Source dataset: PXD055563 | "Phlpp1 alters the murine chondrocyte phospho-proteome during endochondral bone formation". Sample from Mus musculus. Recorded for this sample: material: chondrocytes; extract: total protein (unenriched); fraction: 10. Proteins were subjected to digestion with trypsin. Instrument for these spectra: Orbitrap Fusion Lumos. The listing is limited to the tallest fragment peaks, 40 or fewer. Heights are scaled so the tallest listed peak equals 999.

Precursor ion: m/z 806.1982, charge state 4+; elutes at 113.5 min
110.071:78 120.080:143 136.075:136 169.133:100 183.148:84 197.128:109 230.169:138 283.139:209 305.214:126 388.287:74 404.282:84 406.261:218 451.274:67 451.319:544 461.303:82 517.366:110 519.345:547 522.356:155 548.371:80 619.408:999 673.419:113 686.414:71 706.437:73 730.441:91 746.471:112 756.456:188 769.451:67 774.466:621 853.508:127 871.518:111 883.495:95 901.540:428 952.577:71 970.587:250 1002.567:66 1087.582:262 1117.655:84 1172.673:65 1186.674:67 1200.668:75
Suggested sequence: (+304.21)-TLPGTPVFSYGDELGLQGALPGQPAK(+304.21) (highly likely, 90%)
Mods: a TMTpro tag on the N-terminus and a TMTpro tag on K26 | Calculated mass: 3220.7629 Da | Mass error: +0.2 ppm | Bond coverage: 11 of 25 | Protein match: Amino acid transporter heavy chain SLC3A2 (Slc3a2, P10852) | Position in protein: 353-378 | Precursor neutral mass: 3220.764 Da | Specificity: one end was not made by the enzyme
Fragment ions:
- y3, 619.41
- b5, 774.47
- b2, 519.35
- y1, 451.32
- y6, 901.54
- b7, 970.59
- b1, 406.26
- internal PGQ, 283.14
- b5-H2O, 756.46
- y2, 522.36
- imm(F), 120.08
- imm(Y), 136.08
- b6-H2O, 853.51
- cleaved tag, 305.21
- b4, 673.42
- a5, 746.47
- b6, 871.52
- internal PV, 197.13
- internal PV-CO, 169.13
- y4-NH3, 730.44
- b8, 1117.66
- b7-H2O, 952.58
- b9-H2O, 1186.67
- y6(2+), 451.27